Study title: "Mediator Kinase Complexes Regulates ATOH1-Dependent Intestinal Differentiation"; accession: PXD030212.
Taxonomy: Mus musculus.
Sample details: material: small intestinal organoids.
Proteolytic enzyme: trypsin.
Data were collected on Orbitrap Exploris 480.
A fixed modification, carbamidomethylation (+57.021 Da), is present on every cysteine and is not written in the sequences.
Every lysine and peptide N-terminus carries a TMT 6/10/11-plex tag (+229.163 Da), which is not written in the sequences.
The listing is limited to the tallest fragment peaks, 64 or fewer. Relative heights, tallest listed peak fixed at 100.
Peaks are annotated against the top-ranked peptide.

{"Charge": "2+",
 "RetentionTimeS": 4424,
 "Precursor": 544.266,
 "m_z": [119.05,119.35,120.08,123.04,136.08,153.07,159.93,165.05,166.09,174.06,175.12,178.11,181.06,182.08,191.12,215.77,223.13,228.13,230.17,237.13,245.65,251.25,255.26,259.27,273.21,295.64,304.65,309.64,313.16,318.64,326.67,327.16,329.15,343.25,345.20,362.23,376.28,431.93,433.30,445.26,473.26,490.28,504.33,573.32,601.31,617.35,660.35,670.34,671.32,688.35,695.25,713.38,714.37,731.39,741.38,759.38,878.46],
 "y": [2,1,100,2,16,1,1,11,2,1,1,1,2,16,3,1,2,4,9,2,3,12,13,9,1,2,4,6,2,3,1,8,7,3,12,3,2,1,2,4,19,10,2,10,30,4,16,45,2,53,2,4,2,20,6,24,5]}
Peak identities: 120.08: immonium F, 136.08: immonium Y, 182.08: y1+, 230.17: cleaved tag, 329.15: y2+, 345.20: b1+, 445.26: a2+, 473.26: b2+, 573.32: a3+, 601.31: b3+, 660.35: a4+, 670.34: b4-H2O+, 671.32: b4-NH3+, 688.35: b4+, 731.39: a5+, 759.38: b5+
Assignment: DQQSAFY 99%
Chemical formula: C46[13C]4H71N10[15N]O16
Calculated mass: 1086.5185 Da
Explained intensity: 72%
Protein: Immunoglobulin G-binding protein A (spa, P38507)
Species: Staphylococcus aureus
Observed mass: 1086.517 Da